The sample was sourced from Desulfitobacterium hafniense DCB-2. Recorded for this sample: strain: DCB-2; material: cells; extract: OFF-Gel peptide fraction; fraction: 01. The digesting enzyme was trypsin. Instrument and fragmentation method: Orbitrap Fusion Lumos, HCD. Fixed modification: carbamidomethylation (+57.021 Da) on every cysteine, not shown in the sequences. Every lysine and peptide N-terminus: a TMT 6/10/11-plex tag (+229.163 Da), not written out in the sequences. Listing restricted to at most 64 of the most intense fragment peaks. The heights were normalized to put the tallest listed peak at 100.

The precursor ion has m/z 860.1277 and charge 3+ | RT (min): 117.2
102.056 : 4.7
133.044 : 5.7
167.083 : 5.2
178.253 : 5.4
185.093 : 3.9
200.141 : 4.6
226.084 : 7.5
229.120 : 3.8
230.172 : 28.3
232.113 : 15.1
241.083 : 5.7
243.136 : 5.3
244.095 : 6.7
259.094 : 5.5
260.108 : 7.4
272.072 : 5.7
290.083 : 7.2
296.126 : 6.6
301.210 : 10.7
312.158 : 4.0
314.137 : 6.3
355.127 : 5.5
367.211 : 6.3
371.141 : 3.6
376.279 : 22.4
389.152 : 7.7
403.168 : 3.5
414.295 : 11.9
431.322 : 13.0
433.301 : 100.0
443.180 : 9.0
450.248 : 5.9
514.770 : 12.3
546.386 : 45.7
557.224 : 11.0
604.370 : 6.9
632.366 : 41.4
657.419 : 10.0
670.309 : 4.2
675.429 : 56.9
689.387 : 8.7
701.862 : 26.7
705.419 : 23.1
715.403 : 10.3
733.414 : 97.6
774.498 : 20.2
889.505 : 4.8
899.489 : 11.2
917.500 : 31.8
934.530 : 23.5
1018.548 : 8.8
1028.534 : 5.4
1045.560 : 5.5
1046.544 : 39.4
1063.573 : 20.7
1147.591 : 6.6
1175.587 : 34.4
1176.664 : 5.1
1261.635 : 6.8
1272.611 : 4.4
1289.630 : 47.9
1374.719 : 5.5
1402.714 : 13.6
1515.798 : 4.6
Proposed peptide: ALW[Dioxidation]TPSEENLLECVELGK
How sure: strong, 90%
Runners-up: n/a
Monoisotopic mass: 2577.3402 Da | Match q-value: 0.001 | From protein: Beta-lactamase domain protein (Dhaf_1187, B8G130) | Protein positions: 372-389 | Species: Desulfitobacterium hafniense | Residues the ladder does not order: P5-S6
Peak labels:
| m/z | ion |
|---|---|
| 102.056 | immonium E |
| 133.044 | immonium C(cam) |
| 167.083 | internal PS-H2O |
| 185.093 | internal PS |
| 226.084 | internal EN-H2O |
| 229.120 | internal VE |
| 230.172 | intact tag |
| 232.113 | internal CV-CO |
| 241.083 | internal EE-H2O |
| 243.136 | internal LE |
| 244.095 | internal EN |
| 259.094 | internal EE |
| 260.108 | internal CV |
| 272.072 | internal EC-H2O |
| 290.083 | internal EC |
| 296.126 | internal PSE-H2O |
| 301.210 | b1 |
| 314.137 | internal PSE |
| 371.141 | internal ECV-H2O |
| 376.279 | y1 |
| 389.152 | internal ECV |
| 403.168 | internal LEC |
| 414.295 | b2 |
| 433.301 | y2 |
| 443.180 | internal PSEE |
| 546.386 | y3 |
| 557.224 | internal PSEEN |
| 604.370 | a3 |
| 632.366 | b3 |
| 657.419 | y4-H2O |
| 670.309 | internal PSEENL |
| 675.429 | y4 |
| 705.419 | a4 |
| 715.403 | b4-H2O |
| 733.414 | b4 |
| 774.498 | y5 |
| 889.505 | a6 |
| 899.489 | b6-H2O |
| 917.500 | b6 |
| 934.530 | y6 |
| 1018.548 | a7 |
| 1028.534 | b7-H2O |
| 1045.560 | y7-H2O |
| 1046.544 | b7 |
| 1063.573 | y7 |
| 1147.591 | a8 |
| 1175.587 | b8 |
| 1176.664 | y8 |
| 1261.635 | a9 |
| 1272.611 | b9-NH3 |
| 1289.630 | b9 |
| 1374.719 | a10 |
| 1402.714 | b10 |
| 1515.798 | b11 |